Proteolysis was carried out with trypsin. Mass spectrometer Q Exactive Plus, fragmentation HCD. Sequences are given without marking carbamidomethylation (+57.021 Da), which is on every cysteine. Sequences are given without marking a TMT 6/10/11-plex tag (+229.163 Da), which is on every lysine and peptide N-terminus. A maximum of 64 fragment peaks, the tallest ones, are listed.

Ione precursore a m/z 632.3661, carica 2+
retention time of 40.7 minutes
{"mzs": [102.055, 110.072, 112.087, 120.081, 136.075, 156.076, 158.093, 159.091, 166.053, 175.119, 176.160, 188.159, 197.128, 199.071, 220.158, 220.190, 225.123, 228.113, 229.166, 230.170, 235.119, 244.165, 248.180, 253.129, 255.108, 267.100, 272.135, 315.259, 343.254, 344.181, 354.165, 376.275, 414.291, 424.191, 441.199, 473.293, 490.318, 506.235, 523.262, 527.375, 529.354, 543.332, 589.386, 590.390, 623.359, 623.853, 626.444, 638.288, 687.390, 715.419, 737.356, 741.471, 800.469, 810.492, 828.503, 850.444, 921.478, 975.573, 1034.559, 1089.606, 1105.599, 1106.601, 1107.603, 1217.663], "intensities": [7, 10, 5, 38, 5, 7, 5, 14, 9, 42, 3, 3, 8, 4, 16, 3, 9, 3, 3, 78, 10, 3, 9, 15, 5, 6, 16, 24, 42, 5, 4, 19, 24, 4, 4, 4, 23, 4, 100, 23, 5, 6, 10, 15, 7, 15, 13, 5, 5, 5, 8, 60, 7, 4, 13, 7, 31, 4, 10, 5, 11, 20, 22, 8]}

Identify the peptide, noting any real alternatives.
1. IALVDSFNR (very high)

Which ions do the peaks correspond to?
mz,ion
112.087,imm R-NH3
120.081,imm F
158.093,y1-NH3
175.119,y1
230.170,whole tag
253.129,y4-H2O++
272.135,y2-NH3
315.259,a1
343.254,b1
414.291,b2
506.235,y4-NH3
523.262,y4
527.375,b3
623.359,p-H2O++
623.853,p-NH3++
626.444,b4
638.288,y5
737.356,y6
741.471,b5
810.492,b6-H2O
828.503,b6
850.444,y7
921.478,y8
975.573,b7
1089.606,b8

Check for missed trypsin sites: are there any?
Missed cleavages: none.

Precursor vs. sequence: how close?
By calculation the m/z is 632.3666, which means an error of -0.7 ppm.

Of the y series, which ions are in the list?
y1, y4, y5, y6, y7 and y8.